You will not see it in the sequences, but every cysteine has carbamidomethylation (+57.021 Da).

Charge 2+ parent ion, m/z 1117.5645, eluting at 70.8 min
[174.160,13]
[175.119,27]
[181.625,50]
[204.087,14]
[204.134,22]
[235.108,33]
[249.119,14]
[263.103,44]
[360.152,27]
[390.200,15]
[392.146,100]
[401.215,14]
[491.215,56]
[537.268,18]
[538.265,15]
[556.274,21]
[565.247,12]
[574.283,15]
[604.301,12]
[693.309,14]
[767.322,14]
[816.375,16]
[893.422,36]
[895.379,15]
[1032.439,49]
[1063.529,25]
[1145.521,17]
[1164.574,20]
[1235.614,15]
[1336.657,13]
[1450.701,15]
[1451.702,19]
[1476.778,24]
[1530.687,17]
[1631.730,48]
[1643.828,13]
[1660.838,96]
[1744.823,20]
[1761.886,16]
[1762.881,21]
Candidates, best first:
#1 SSGQLTPLNTATGLSLQDSESK: 99%
Molecular formula: C92H156N26O38
Calculated monoisotopic mass: 2233.1074 Da
Precursor error: +3.2 ppm
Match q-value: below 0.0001
Peak labels: 360.15 = b4 | 556.27 = b6-H2O | 565.25 = y5 | 574.28 = b6 | 693.31 = y6 | 893.42 = y8 | 1063.53 = y10 | 1164.57 = y11 | 1235.61 = y12 | 1336.66 = y13 | 1450.70 = y14 | 1451.70 = y14+i | 1643.83 = y16-NH3 | 1660.84 = y16 | 1761.89 = y17 | 1762.88 = y17+i

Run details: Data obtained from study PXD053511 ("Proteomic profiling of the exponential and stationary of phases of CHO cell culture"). Organism: Cricetulus griseus. The sample: strain: CHO-K1GS (non-antibody producing); material: cell pellet; medium: CD FortiCHO with 4 mM L-glutamine; treatment: cycloheximide before harvest; dose: 100 µg/ml for 5 min; time: 96 h (exponential phase). The protease here was trypsin. These are HCD spectra acquired on Orbitrap Eclipse.